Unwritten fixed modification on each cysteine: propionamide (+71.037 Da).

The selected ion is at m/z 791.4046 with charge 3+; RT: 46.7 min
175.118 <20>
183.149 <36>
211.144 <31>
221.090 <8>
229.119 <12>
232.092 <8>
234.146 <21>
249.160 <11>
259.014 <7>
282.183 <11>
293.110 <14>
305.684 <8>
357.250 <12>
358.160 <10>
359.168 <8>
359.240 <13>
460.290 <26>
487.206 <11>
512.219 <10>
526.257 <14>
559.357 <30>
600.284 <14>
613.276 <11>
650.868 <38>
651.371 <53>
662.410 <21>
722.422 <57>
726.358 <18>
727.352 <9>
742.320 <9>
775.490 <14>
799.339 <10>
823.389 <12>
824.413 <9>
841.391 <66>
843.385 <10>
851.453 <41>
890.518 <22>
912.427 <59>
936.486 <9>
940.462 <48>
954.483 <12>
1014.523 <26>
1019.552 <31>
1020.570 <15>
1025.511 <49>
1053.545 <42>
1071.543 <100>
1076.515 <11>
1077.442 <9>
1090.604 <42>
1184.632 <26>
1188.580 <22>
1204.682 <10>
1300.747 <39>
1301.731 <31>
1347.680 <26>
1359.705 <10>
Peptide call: IPPAMDTWLYLGYEYVTAIR (almost certain)
Chemical formula: C113H166N24O30S | Precursor error: -0.1 ppm | Explained intensity: 48% | Backbone bonds with an ion: 13 of 19 | Observed mass: 2371.192 Da | Order not shown by the fragments: I1-P2, P3-T7, A18-I19
Interpreted peaks:
175.118 <20> <y1+>
183.149 <36> <a2+>
211.144 <31> <b2+>
221.090 <8> <internal GY>
229.119 <12> <none>
232.092 <8> <none>
234.146 <21> <none>
249.160 <11> <none>
259.014 <7> <none>
282.183 <11> <none>
293.110 <14> <internal YE>
305.684 <8> <none>
357.250 <12> <none>
358.160 <10> <none>
359.168 <8> <none>
359.240 <13> <y3+>
460.290 <26> <y4+>
487.206 <11> <none>
512.219 <10> <internal PPAMD>
526.257 <14> <none>
559.357 <30> <y5+>
600.284 <14> <none>
613.276 <11> <none>
650.868 <38> <none>
651.371 <53> <none>
662.410 <21> <none>
722.422 <57> <y6+>
726.358 <18> <b7+>
727.352 <9> <none>
742.320 <9> <none>
775.490 <14> <none>
799.339 <10> <none>
823.389 <12> <none>
824.413 <9> <none>
841.391 <66> <none>
843.385 <10> <none>
851.453 <41> <y7+>
890.518 <22> <none>
912.427 <59> <b8+>
936.486 <9> <none>
940.462 <48> <none>
954.483 <12> <none>
1014.523 <26> <y8+>
1019.552 <31> <none>
1020.570 <15> <none>
1025.511 <49> <b9+>
1053.545 <42> <y9-H2O+>
1071.543 <100> <y9+>
1076.515 <11> <none>
1077.442 <9> <none>
1090.604 <42> <none>
1184.632 <26> <y10+>
1188.580 <22> <b10+>
1204.682 <10> <none>
1300.747 <39> <none>
1301.731 <31> <none>
1347.680 <26> <y11+>
1359.705 <10> <none>

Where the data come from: The protein sample was treated with trypsin for digestion. The measurements used Orbitrap Exploris 240 as the mass spectrometer and HCD for fragmentation.